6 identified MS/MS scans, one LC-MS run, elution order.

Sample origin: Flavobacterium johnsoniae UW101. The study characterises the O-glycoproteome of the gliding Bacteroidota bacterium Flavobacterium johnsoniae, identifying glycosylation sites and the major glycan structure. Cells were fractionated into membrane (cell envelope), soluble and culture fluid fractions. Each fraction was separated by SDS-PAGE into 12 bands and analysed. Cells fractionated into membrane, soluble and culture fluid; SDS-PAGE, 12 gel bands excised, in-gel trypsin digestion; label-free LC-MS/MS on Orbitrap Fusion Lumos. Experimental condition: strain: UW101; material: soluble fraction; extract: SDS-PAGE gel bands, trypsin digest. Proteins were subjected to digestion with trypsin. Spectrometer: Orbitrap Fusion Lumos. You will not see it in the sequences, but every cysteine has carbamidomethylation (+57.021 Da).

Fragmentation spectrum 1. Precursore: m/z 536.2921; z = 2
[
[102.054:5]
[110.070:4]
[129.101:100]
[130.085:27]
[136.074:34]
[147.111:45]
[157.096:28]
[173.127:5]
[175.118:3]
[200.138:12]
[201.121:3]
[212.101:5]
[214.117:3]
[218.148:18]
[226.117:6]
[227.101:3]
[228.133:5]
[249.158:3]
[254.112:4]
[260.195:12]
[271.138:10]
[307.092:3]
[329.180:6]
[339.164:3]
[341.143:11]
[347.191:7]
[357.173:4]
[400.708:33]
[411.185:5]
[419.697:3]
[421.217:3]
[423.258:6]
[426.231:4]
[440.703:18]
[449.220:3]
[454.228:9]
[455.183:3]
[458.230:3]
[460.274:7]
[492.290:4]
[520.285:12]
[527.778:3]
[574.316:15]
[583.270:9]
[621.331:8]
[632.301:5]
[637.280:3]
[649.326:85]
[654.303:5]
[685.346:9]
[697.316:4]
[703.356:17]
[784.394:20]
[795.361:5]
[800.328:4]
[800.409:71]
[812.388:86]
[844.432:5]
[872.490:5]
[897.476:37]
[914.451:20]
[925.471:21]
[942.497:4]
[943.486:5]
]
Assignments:
- y1 +K, 147.111
- y2 +I, 260.195
- y3 +Y, 423.258
- b3 +RTY, 421.217
- b4 +V, 520.285
- b5 +E, 649.326
- b6 +Y, 812.388
- b7 +I, 925.471
- y1-H2O, 129.101
- y1-NH3, 130.085
- b5-NH3, 632.301
- b6-NH3, 795.361
- a4, 492.290
- a5, 621.331
- a6, 784.394
- a7, 897.476
- precursor-NH3++, 527.778
- immonium E, 102.054
- immonium Y, 136.074
Matches:
1. RTYVEYIK (0.99)
Modifications: none
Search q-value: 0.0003
Protein: PAS/PAC sensor protein (Fjoh_2525, A5FGW8)
Protein positions: 166-173
Likely also present: GVNPENLEAK/2 at m/z 535.77, with b2 157.096, y2 218.148, b3 271.138, y3 347.191, y4 460.274, y5 574.316, y6 703.356, y7 800.409, y8 914.451

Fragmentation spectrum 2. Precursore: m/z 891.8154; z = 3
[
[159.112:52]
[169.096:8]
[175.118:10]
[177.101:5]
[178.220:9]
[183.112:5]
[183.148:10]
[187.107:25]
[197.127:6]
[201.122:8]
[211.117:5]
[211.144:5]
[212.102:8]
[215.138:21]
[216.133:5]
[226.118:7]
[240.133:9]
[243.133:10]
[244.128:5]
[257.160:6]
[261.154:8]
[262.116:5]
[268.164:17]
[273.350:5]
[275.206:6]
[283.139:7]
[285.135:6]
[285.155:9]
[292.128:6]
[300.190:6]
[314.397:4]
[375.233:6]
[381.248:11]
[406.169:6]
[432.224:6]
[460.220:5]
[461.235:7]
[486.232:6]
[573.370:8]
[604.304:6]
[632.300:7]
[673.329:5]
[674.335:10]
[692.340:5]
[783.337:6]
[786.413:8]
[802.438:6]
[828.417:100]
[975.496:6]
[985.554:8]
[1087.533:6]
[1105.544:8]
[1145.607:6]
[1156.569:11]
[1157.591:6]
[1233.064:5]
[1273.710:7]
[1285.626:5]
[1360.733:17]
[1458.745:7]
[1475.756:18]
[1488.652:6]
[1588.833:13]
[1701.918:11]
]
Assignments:
- y2 +KK, 275.206
- y5 +ANL, 573.370
- y7 +ND, 802.438
- y10 +TEI, 1145.607
- y11 +K, 1273.710
- y12 +S, 1360.733
- y13 +D, 1475.756
- y14 +L, 1588.833
- y15 +L, 1701.918
- b2 +SV, 187.107
- b3 +I, 300.190
- y13-NH3, 1458.745
- y14-NH3++, 786.413
- b2-H2O, 169.096
- a2, 159.112
- internal PAV, 268.164
- internal NPA, 283.139
- internal SGF, 292.128
- internal PAVL, 381.248
- internal SGFN, 406.169
Matches:
1. SVISGFNPAVLLDSKTEINDANLKK (0.90)
Modifications: none
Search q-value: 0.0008

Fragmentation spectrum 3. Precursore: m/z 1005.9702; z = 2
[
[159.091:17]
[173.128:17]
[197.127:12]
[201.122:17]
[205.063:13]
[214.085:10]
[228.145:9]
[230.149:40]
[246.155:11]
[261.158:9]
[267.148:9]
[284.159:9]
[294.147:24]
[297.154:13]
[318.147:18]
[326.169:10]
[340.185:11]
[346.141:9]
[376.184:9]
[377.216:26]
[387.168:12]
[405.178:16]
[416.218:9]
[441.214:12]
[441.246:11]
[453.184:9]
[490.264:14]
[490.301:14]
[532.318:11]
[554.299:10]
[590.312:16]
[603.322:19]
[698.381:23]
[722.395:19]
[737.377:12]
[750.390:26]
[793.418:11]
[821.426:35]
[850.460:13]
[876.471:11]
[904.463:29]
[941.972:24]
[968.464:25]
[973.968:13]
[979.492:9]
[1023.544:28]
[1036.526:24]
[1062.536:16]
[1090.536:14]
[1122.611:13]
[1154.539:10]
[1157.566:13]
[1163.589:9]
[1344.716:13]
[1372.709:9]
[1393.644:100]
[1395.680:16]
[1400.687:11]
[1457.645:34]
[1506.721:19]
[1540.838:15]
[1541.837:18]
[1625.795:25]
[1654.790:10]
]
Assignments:
- y2 +M[+15.9949]K, 294.147
- y3 +F, 441.214
- y4 +L, 554.299
- b2 +AR, 228.145
- b5 +DLF, 603.322
- b6 +F, 750.390
- b7 +A, 821.426
- b8 +M[+15.9949], 968.464
- b9 +W, 1154.539
- b12 +TSD, 1457.645
- y2-CH4SO, 230.149
- y3-CH4SO, 377.216
- y4-CH4SO, 490.301
- b8-CH4SO, 904.463
- b9-CH4SO, 1090.536
- b12-CH4SO, 1393.644
- b13-CH4SO, 1506.721
- a6, 722.395
- precursor-CH4SO++, 973.968
- internal DLF, 376.184
- immonium W, 159.091
Matches:
1. ARDLFFAM[+15.9949]WTSDLFM[+15.9949]K (0.99)
Modifications: oxidation on M8 and oxidation on M15
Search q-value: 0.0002
Protein: Ribonucleoside-diphosphate reductase (Fjoh_0521, A5FMM0)
Protein positions: 324-339

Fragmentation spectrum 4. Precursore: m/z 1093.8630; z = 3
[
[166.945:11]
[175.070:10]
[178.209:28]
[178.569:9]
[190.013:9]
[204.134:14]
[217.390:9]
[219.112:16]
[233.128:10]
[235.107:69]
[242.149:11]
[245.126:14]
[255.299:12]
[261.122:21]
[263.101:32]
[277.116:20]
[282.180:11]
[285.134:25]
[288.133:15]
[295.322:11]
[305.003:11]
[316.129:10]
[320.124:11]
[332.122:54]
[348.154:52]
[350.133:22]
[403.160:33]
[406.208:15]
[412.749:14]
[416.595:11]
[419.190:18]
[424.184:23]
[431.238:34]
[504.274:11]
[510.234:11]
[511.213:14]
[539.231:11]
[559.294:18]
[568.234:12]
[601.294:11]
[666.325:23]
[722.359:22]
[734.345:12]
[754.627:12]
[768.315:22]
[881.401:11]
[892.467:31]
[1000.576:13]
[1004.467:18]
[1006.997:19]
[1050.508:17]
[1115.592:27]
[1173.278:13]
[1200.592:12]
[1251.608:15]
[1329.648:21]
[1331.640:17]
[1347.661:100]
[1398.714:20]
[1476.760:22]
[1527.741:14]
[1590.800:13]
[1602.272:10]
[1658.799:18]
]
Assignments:
- y3 +HFK, 431.238
- y4 +Q, 559.294
- y5 +Y, 722.359
- y7 +GI, 892.467
- y11, 1347.661
- y16++, 1006.997
- y17++ +S, 1050.508
- b2 +DF, 263.101
- b3 +S, 350.133
- b5 +AF, 568.234
- b7 +EA, 768.315
- b8 +I, 881.401
- b14, 1527.741
- y8-NH3, 1004.467
- y11-H2O, 1329.648
- b3-H2O, 332.122
- b4-H2O, 403.160
- a2, 235.107
- internal AF, 219.112
- internal PY-CO, 233.128
- internal PY, 261.122
- internal FE, 277.116
- internal HF, 285.134
- internal AFE, 348.154
- internal YNK, 406.208
- internal AFEA, 419.190
- internal PYY, 424.184
- internal SPYY, 511.213
- internal PYYNK, 666.325
Matches:
1. DFSAFEAILSVSPYYNKPTQEGIYQHFK (0.90)
Modifications: none
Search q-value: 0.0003
Protein: 4-hydroxy-tetrahydrodipicolinate synthase (dapA, A5FE82)
Protein positions: 95-122

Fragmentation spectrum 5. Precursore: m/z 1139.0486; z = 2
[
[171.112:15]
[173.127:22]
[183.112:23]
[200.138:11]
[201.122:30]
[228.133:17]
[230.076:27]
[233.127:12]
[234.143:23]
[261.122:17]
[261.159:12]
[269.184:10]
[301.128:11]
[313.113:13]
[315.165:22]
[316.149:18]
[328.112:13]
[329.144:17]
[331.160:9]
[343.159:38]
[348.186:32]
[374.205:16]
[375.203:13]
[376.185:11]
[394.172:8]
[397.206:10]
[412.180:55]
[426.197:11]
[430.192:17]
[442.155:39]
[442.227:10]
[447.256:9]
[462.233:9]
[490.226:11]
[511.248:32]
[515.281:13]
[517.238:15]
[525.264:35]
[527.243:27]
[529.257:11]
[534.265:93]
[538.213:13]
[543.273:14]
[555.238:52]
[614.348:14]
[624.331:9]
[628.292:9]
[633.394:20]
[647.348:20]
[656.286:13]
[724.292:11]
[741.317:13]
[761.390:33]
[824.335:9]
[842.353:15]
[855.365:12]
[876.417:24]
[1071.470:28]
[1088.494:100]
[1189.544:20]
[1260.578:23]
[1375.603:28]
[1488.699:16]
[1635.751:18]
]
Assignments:
- y2 +SK, 234.143
- y3 +N, 348.186
- y4 +W, 534.265
- y5 +I, 647.348
- y6 +N, 761.390
- y7 +D, 876.417
- y9 +PD, 1088.494
- y10 +T, 1189.544
- y11 +A, 1260.578
- y12 +D, 1375.603
- y13 +L, 1488.699
- y14 +F, 1635.751
- b2 +VT, 201.122
- b6, 529.257
- y3-NH3, 331.160
- y4-NH3, 517.238
- y9-NH3, 1071.470
- b2-H2O, 183.112
- b4-H2O, 397.206
- b6-H2O, 511.248
- b7-H2O, 624.331
- a2, 173.127
- internal GI, 171.112
- internal NI-CO, 200.138
- internal NI, 228.133
- internal DN, 230.076
- internal IF, 261.159
- internal WN, 301.128
- internal TVD, 316.149
- internal PDD, 328.112
- internal VDGG, 329.144
- internal DNI, 343.159
- internal GGIF, 375.203
- internal FLD, 376.185
- internal PDDN, 442.155
- internal PDDNI, 555.238
- internal PDDNIW, 741.317
Matches:
1. VTVDGGIFLDATPDDNIWNSK (0.99)
Modifications: none
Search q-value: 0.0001
Protein: Aminopeptidase N-like protein peptidase family M1 (Fjoh_4868, A5FA98)
Protein positions: 603-623

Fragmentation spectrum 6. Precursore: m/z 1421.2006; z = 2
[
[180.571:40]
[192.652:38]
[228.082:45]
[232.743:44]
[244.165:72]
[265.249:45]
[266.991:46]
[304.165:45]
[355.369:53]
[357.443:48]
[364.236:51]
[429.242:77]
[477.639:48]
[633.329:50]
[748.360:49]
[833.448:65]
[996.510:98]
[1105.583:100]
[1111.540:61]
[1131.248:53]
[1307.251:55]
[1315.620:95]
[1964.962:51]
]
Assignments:
- y2 +PK, 244.165
- y4 +AN, 429.242
- y8, 833.448
- y9 +Y, 996.510
- y10 +D, 1111.540
- y12 +GF, 1315.620
- b3 +FGV, 304.165
- b7-NH3, 748.360
Matches:
1. FGVFNSLLSEYGVLGFDYGYALANPK (0.90)
Modifications: none
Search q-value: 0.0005
Protein: oxoglutarate dehydrogenase (succinyl-transferring) (kgd, A5FKI2)
Protein positions: 646-671